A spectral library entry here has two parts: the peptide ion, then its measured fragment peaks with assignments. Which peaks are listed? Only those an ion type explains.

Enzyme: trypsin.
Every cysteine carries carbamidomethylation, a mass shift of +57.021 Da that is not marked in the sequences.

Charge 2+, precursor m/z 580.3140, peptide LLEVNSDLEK
(84.081,3) [imm K-NH3]
(86.097,78) [imm L/I]
(129.102,5) [y1-H2O]
(130.086,4) [y1-NH3]
(147.113,6) [y1]
(199.181,100) [a2]
(215.139,6) [int(LE-CO)]
(227.176,34) [b2]
(243.134,8) [int(LE)]
(258.145,3) [y2-H2O]
(276.156,4) [y2]
(317.109,3) [int(NSD)]
(356.219,9) [b3]
(389.239,7) [y3]
(430.192,3) [int(EVNS)]
(504.267,2) [y4]
(591.297,7) [y5]
(705.342,20) [y6]
(804.410,23) [y7]
(915.440,5) [y8-H2O]
(933.453,32) [y8]
(1046.537,2) [y9]
ID confidence: very strong, 99%

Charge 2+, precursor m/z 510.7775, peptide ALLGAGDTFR
(86.097,100) [imm L/I]
(120.081,6) [imm F]
(129.066,1) [int(GA)]
(143.118,4) [int(LG-CO)]
(157.134,89) [a2]
(158.093,1) [y1-NH3]
(171.113,9) [int(LG)]
(175.119,8) [y1]
(185.129,39) [b2]
(199.181,7) [int(LL-CO)]
(227.176,1) [int(LL)]
(242.150,5) [int(LGA)]
(298.212,2) [b3]
(322.188,1) [y2]
(355.234,1) [b4]
(418.713,2) [y8^2]
(423.236,18) [y3]
(538.259,2) [y4]
(595.284,23) [y5]
(666.319,17) [y6]
(723.342,60) [y7]
(836.427,11) [y8]
ID confidence: very strong, 99%